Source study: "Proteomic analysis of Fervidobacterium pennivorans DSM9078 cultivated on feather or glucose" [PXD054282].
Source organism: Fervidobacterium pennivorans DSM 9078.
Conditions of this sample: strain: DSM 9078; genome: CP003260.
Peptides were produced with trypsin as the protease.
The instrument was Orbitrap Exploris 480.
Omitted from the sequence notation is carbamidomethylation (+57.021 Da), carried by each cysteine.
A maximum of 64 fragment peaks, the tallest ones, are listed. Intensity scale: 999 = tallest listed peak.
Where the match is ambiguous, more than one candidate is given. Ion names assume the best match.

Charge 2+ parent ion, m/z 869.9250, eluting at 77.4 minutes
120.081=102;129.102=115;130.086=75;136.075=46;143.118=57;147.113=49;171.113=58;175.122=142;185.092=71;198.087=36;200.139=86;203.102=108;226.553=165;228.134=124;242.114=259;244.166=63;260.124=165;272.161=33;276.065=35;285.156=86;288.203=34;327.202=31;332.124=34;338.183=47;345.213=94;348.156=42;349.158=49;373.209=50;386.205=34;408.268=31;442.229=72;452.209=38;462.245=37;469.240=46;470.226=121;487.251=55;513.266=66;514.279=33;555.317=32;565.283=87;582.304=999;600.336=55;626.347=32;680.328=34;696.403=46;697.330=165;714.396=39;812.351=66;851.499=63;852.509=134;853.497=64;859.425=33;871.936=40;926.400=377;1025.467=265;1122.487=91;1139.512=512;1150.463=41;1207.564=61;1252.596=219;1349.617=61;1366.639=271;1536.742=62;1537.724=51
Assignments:
582.30	y4
1139.51	y9
926.40	y7
1366.64	y11
1025.47	y8
242.11	b3-H2O
1252.60	y10
260.12	b3
697.33	y5
175.12	y1
228.13	int LN
470.23	b5-NH3
203.10	b2
120.08	imm(F)
345.21	a4
1122.49	y9-NH3
565.28	y4-NH3
200.14	int LN-CO
285.16	int GLN
185.09	b2-H2O
812.35	y6
1536.74	y13
1349.62	y11-NH3
171.11	int GL
143.12	int GL-CO
600.34	b6
487.25	b5
373.21	b4
338.18	y2
136.08	imm(Y)
469.24	b5-H2O
386.21	int TGLN
272.16	int TGL
327.20	int LNV
Best candidate: TTGLNLNVNDDPFYR (secure)
Molecular formula: C76H115N21O26; Calculated monoisotopic mass: 1737.8322 Da; Error: +1.9 ppm; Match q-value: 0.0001; Protein match: Carbohydrate ABC transporter membrane protein 2, CUT1 family (Ferpe_0195, H9UA03); Position in protein: 84-98; Neutral mass: 1737.835 Da